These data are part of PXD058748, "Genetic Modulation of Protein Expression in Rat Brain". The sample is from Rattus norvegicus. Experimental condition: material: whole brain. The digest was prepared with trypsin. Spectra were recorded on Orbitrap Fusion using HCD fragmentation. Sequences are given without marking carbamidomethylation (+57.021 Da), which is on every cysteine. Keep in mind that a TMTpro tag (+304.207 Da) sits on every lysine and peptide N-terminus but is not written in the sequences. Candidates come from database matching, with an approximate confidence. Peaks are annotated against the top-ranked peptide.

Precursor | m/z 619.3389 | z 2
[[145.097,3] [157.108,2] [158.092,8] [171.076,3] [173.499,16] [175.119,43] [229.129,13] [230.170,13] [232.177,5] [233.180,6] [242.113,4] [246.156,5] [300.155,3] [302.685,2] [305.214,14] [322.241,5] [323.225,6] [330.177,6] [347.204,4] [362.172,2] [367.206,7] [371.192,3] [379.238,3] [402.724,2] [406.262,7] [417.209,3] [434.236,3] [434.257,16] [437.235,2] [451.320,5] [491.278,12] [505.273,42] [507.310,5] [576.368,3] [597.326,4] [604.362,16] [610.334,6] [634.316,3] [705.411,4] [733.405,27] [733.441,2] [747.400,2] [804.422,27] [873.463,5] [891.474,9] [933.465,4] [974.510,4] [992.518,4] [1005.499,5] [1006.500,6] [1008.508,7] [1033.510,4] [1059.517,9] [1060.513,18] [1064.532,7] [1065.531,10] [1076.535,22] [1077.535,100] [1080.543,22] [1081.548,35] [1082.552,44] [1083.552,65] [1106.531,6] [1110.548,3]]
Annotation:
175.119	y1
246.156	y2
347.204	y3
434.236	y4
505.273	y5
634.316	y6
747.400	y7
804.422	y8
434.257	b1
491.278	b2
604.362	b3
733.405	b4
891.474	b6
992.518	b7
157.108	y1-H2O
158.092	y1-NH3
229.129	y2-NH3
330.177	y3-NH3
417.209	y4-NH3
873.463	b6-H2O
974.510	b7-H2O
406.262	a1
576.368	a3
705.411	a4
610.334	p-H2O^2+
300.155	internal GLE
371.192	internal GLEA
305.214	cleaved tag
Likeliest peptide: EGLEASTAR - very strong
Chemical formula: C45[13C]7H89N13[15N]2O19; Monoisotopic mass: 1236.6635 Da; Explained intensity: 39%; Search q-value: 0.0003; From protein: Synemin (Synm, G3V9G5); Location: 98-106; Neutral mass: 1236.663 Da; Order not shown by the fragments: none